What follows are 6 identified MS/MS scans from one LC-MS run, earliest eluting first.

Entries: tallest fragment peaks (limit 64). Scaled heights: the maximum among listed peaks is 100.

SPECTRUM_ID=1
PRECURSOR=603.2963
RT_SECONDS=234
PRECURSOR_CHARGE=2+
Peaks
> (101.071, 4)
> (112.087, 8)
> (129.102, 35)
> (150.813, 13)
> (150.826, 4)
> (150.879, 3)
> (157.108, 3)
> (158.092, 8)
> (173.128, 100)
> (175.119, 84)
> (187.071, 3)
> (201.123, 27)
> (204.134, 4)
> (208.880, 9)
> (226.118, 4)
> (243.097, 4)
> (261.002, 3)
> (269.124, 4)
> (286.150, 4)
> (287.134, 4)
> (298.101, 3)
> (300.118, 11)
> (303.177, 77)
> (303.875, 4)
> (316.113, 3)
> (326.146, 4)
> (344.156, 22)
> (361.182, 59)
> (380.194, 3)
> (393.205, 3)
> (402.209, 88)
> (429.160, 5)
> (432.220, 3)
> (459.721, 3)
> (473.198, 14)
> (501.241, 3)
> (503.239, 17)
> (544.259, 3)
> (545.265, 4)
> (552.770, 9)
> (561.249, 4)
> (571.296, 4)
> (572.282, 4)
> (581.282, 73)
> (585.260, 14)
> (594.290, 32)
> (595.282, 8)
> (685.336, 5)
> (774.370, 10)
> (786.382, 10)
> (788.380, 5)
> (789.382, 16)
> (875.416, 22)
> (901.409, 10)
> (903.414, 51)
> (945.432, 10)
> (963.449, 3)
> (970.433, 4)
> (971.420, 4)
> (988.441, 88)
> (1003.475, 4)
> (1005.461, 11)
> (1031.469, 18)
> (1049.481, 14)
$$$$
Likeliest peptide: TVSDTNREQR (confidence 0.99)
Chemical formula: C46H80N18O20; Calculated monoisotopic mass: 1204.5796 Da; From protein: Titin (TTN, Q8WZ42); Location: 3923-3932
Peak assignments: {"imm. Q": 101.071, "imm. R-NH3": 112.087, "y1-H2O+": 157.108, "y1-NH3+": 158.092, "a2+": 173.128, "y1+": 175.119, "b2+": 201.123, "y2-NH3+": 286.150, "y2+": 303.177, "y6-H2O++": 393.205, "y6++": 402.209, "y3+": 432.220, "y7++": 459.721, "int TNRE": 501.241, "y8++": 503.239, "y9-NH3++": 544.259, "y9++": 552.770, "y4-NH3+": 571.296, "precursor-H2O++": 594.290, "y5-NH3+": 685.336, "b7+": 774.370, "y6-NH3+": 786.382, "a8+": 875.416, "y7-NH3+": 901.409, "b8+": 903.414, "y8-NH3+": 988.441, "a9+": 1003.475, "y8+": 1005.461, "b9+": 1031.469}

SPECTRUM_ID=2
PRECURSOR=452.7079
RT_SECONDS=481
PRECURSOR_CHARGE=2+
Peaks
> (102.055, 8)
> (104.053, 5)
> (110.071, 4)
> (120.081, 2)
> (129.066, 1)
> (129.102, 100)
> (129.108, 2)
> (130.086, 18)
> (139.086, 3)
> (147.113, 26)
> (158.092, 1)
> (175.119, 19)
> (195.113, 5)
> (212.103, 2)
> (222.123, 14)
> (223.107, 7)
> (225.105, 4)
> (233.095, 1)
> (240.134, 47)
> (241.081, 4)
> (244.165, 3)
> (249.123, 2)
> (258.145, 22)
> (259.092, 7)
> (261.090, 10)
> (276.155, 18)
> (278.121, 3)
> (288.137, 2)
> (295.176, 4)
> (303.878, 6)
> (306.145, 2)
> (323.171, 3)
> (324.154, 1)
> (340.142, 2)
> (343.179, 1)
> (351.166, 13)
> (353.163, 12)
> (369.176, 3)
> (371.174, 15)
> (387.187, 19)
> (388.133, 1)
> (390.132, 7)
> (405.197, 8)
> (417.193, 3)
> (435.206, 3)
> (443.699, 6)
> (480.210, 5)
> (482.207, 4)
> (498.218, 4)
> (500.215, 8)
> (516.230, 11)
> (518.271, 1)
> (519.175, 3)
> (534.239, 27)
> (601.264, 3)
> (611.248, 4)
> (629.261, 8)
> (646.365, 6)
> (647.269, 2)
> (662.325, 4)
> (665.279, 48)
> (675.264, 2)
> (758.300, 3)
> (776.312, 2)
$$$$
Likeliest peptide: [Gln->pyro-Glu]-QKMEEEK (confidence 0.99)
Chemical formula: C37H61N9O15S; Calculated monoisotopic mass: 903.4008 Da; From protein: Nexilin (NEXN, Q0ZGT2); Location: 384-390
Peak assignments: {"imm. E": 102.055, "imm. M": 104.053, "y1-H2O+": 129.102, "y1-NH3+": 130.086, "y1+": 147.113, "b2-H2O+": 222.123, "b2-NH3+": 223.107, "int ME-CO": 233.095, "b2+": 240.134, "int EE-H2O": 241.081, "y2-H2O+": 258.145, "int EE": 259.092, "int ME": 261.090, "y2+": 276.155, "a3+": 343.179, "b3-H2O+": 353.163, "b3+": 371.174, "y3-H2O+": 387.187, "int EEE": 388.133, "int MEE": 390.132, "y3+": 405.197, "precursor-H2O++": 443.699, "b4-H2O+": 482.207, "b4+": 500.215, "y4-H2O+": 516.230, "int MEEE": 519.175, "y4+": 534.239, "a5+": 601.264, "b5-H2O+": 611.248, "b5+": 629.261, "y5-H2O+": 647.269, "y5+": 665.279, "b6+": 758.300}

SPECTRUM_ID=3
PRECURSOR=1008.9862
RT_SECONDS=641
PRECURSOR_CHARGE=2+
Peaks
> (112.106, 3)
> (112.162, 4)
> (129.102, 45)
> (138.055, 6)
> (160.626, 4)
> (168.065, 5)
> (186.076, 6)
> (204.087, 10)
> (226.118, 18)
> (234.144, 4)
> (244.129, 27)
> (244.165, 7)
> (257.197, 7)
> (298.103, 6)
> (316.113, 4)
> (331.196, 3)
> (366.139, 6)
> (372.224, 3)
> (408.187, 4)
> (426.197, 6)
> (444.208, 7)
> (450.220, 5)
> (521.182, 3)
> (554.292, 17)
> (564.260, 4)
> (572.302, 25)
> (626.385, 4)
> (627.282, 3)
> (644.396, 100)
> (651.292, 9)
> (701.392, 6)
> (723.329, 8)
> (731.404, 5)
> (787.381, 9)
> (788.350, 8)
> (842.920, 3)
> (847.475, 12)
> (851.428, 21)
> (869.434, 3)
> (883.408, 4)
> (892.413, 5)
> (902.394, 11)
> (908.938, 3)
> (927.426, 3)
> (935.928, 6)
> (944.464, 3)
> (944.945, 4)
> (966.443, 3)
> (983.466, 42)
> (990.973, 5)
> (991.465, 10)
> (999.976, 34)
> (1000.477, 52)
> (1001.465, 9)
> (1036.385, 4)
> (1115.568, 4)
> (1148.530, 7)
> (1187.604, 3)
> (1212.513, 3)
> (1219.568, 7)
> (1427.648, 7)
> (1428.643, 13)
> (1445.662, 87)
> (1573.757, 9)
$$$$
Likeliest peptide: EADKKPEAFVNHSNSESK (confidence 0.99)
Chemical formula: C85H133N25O32; Calculated monoisotopic mass: 2015.9548 Da; From protein: Protein phosphatase 1 regulatory subunit 12B (PPP1R12B, O60237); Location: 379-396
Peak assignments: {"y1-H2O+": 129.102, "y2+": 234.144, "int DK": 244.129, "int KK": 257.197, "b3-H2O+": 298.103, "b3+": 316.113, "int DKK": 372.224, "b4-H2O+": 426.197, "b4+": 444.208, "y4+": 450.220, "b5-H2O+": 554.292, "y5+": 564.260, "b5+": 572.302, "y6+": 651.292, "y13++": 723.329, "y14++": 787.381, "y7+": 788.350, "y15-NH3++": 842.920, "y15++": 851.428, "b8+": 869.434, "b16-H2O++": 883.408, "b16++": 892.413, "y8+": 902.394, "y16++": 908.938, "b17++": 935.928, "y17++": 944.464, "precursor-H2O++": 999.976, "precursor-NH3++": 1000.477, "y9+": 1001.465, "b10+": 1115.568, "y10+": 1148.530, "y11+": 1219.568, "y13-H2O+": 1427.648, "y13-NH3+": 1428.643, "y13+": 1445.662, "y14+": 1573.757}

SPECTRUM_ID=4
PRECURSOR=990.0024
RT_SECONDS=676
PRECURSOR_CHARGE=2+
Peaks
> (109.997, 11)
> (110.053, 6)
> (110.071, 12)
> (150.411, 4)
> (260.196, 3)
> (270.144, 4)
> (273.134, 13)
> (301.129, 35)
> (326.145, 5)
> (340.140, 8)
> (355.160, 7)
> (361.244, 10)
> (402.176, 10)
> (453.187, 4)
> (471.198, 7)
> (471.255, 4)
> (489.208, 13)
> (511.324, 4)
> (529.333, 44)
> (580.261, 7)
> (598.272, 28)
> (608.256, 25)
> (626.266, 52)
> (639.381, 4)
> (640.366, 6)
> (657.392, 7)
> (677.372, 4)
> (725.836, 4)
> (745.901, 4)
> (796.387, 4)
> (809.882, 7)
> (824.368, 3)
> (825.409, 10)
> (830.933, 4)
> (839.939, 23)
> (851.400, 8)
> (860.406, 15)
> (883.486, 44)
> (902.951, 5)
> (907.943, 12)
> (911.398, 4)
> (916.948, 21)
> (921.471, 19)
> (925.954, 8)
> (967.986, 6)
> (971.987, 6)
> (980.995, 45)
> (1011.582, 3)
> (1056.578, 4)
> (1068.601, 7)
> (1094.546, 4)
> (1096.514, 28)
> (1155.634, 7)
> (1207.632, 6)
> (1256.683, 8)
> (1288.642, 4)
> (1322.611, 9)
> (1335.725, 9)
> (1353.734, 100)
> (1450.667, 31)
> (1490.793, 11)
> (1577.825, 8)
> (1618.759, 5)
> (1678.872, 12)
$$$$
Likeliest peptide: HYTSHPTSGKPEQPATLK (confidence 0.99)
Chemical formula: C87H135N25O28; Calculated monoisotopic mass: 1977.9908 Da; From protein: E3 ubiquitin-protein ligase SH3RF2 (SH3RF2, Q8TEC5); Location: 655-672
Peak assignments: {"imm. H": 110.071, "y2+": 260.196, "int PAT": 270.144, "a2+": 273.134, "b2+": 301.129, "int TSH": 326.145, "int PEQ": 355.160, "y3+": 361.244, "b3+": 402.176, "b4-H2O+": 471.198, "int PTSGK": 471.255, "b4+": 489.208, "y5-H2O+": 511.324, "y5+": 529.333, "a5+": 598.272, "b5-H2O+": 608.256, "b5+": 626.266, "y6-H2O+": 639.381, "y6-NH3+": 640.366, "y6+": 657.392, "y13++": 677.372, "b13++": 725.836, "y14++": 745.901, "b15++": 809.882, "b7+": 824.368, "y16-H2O++": 830.933, "y16++": 839.939, "b16-H2O++": 851.400, "b16++": 860.406, "y8+": 883.486, "b17-H2O++": 907.943, "b8+": 911.398, "b17++": 916.948, "y17++": 921.471, "precursor-H2O++": 980.995, "y9+": 1011.582, "y10+": 1068.601, "b10+": 1096.514, "y11+": 1155.634, "y12+": 1256.683, "b12+": 1322.611, "y13-H2O+": 1335.725, "y13+": 1353.734, "b13+": 1450.667, "y14+": 1490.793, "y15+": 1577.825, "b15+": 1618.759, "y16+": 1678.872}

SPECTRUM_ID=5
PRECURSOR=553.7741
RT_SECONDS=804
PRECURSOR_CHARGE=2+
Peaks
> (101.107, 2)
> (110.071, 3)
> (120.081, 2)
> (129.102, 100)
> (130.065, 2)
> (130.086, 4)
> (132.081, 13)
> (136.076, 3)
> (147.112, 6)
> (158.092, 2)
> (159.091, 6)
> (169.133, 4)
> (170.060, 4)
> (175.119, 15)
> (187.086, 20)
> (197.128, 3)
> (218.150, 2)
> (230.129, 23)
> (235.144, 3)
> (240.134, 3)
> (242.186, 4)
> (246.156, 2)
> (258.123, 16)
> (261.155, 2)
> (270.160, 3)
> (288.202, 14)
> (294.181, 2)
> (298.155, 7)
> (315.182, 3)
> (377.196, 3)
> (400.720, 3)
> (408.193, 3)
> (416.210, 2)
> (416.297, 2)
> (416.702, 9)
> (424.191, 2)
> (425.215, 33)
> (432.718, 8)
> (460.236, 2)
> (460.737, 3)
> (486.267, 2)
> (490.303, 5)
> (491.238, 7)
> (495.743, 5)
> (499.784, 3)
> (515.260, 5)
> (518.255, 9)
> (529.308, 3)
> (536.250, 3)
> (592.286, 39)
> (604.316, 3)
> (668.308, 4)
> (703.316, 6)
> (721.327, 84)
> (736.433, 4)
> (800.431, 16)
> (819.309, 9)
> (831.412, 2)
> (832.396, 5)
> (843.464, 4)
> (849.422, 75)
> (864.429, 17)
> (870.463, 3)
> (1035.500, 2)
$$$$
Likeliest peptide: AWKETNMAR (confidence 0.99)
Chemical formula: C47H75N15O14S; Calculated monoisotopic mass: 1105.5339 Da; From protein: Wolframin (WFS1, O76024); Location: 677-685
Peak assignments: {"imm. K": 101.107, "y1-NH3+": 158.092, "imm. W": 159.091, "y1+": 175.119, "a2+": 230.129, "y2+": 246.156, "b2+": 258.123, "int WK": 315.182, "y3+": 377.196, "y7-H2O++": 416.210, "y7-NH3++": 416.702, "y7++": 425.215, "y4+": 491.238, "b4+": 515.260, "y8++": 518.255, "y5+": 592.286, "y6-H2O+": 703.316, "y6+": 721.327, "y7-H2O+": 831.412, "y7-NH3+": 832.396, "y7+": 849.422, "y8+": 1035.500}

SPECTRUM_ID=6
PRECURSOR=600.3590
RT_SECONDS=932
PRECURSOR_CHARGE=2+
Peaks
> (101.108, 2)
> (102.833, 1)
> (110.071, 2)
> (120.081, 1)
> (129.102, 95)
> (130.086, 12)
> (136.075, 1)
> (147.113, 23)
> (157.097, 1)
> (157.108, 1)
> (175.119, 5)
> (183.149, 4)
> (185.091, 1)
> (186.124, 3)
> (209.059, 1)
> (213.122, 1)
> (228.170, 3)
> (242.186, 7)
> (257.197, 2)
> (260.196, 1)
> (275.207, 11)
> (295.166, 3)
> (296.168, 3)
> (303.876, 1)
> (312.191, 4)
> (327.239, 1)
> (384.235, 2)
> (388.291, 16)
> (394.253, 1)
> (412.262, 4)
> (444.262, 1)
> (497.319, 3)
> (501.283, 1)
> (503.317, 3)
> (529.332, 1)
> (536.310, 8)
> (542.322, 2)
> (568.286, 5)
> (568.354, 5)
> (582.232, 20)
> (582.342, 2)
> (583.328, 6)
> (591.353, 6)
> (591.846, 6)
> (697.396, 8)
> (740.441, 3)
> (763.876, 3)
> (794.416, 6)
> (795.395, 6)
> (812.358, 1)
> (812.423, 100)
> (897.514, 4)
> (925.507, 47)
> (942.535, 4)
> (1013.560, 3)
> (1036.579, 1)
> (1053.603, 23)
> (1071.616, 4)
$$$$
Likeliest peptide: RVQLAEDLKK (confidence 0.99)
Chemical formula: C52H94N16O16; Calculated monoisotopic mass: 1198.7034 Da; From protein: Dynamin-like GTPase OPA1, mitochondrial (OPA1, O60313); Location: 932-941
Peak assignments: {"imm. K": 101.108, "y1-H2O+": 129.102, "y1-NH3+": 130.086, "y1+": 147.113, "int LK": 242.186, "y2-H2O+": 257.197, "y2+": 275.207, "b3+": 384.235, "y3+": 388.291, "b4+": 497.319, "y4+": 503.317, "b5+": 568.354, "precursor-H2O++": 591.353, "precursor-NH3++": 591.846, "b6+": 697.396, "b7-H2O+": 794.416, "b7-NH3+": 795.395, "b7+": 812.423, "a8+": 897.514, "b8+": 925.507, "b9-NH3+": 1036.579, "b9+": 1053.603}

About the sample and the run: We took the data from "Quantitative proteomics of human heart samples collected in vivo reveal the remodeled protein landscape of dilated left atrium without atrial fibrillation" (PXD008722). Sampled organism(s): Homo sapiens. Conditions of this sample: material: right atrium biopsy; clinical group: mitral valve regurgitation; fraction: 2. Proteolysis was carried out with trypsin. Setup: Q Exactive, HCD.